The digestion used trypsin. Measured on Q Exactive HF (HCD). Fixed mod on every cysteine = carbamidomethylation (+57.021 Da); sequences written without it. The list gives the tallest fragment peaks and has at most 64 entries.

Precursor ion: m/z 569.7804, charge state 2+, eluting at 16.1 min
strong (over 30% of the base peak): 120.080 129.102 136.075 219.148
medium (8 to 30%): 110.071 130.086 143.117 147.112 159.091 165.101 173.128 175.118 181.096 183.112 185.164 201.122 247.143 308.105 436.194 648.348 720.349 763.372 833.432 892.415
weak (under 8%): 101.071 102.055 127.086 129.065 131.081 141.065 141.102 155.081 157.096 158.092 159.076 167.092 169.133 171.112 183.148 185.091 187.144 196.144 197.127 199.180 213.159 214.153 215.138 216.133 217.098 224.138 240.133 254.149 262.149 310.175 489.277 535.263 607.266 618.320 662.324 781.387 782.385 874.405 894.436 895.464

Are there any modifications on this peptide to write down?
No reportable modification.

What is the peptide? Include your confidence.
- FVEDLVTCR | very strong, 99%

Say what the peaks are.
Imm-F 120.080 | a(2) 219.148 | y(7) 892.415 | y(1) 175.118 | y(5) 648.348 | y(6) 763.372 | b(2) 247.143 | y(3) 436.194 | y(4) 535.263 | Imm-E 102.055 | y(1)-NH3 158.092 | y(7)-H2O 874.405

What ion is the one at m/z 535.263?
m/z 535.263 is due to y(4), that is, the last 4 residues (VTCR), charge 1+.

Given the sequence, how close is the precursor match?
The calculated value is m/z 569.7817, and the resulting error is -2.3 ppm.